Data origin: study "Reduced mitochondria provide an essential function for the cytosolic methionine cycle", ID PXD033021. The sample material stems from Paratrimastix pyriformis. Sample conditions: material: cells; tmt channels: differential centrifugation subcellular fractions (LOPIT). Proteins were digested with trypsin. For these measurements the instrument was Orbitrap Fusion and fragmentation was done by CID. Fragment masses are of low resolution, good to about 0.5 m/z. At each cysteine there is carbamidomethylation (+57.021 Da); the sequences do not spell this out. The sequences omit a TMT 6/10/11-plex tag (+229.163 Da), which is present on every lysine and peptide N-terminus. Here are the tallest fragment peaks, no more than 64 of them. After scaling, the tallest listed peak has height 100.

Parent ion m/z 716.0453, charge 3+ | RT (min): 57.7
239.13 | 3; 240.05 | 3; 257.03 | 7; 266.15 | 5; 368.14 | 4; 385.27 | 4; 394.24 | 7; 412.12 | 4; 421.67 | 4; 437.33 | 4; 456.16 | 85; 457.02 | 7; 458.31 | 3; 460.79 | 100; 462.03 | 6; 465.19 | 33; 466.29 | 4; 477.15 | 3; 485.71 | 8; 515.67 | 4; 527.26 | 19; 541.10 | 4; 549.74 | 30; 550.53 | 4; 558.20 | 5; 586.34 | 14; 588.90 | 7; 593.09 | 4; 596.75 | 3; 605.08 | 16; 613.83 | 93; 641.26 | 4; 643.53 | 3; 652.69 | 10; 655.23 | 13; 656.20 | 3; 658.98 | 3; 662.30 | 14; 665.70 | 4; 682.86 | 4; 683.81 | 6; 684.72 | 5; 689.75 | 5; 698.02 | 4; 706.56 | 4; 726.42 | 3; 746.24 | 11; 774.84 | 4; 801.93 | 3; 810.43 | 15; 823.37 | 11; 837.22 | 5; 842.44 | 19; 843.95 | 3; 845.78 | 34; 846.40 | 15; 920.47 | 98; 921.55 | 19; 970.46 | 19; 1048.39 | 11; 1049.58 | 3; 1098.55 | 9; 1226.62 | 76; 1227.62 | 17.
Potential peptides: {"DLQQQQQQPPAGAAPPSR": "99%"}
Modified residues: only the fixed ones; Calculated monoisotopic mass: 2145.1130 Da; Cleavages seen: 12 of 17; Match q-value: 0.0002
Assignments: 456.16 [y4], 527.26 [y5], 655.23 [y7], 726.42 [y8], 823.37 [y9], 412.12 [y9++], 920.47 [y10], 460.79 [y10++], 1048.39 [y11], 588.90 [y12++], 652.69 [y13++], 458.31 [b2], 586.34 [b3], 842.44 [b5], 970.46 [b6], 485.71 [b6++], 1098.55 [b7], 549.74 [b7++], 1226.62 [b8], 613.83 [b8++], 662.30 [b9++], 746.24 [b11++], 774.84 [b12++], 810.43 [b13++], 845.78 [b14++], 457.02 [y4 isotope], 656.20 [y7 isotope], 921.55 [y10 isotope], 1049.58 [y11 isotope], 1227.62 [b8 isotope]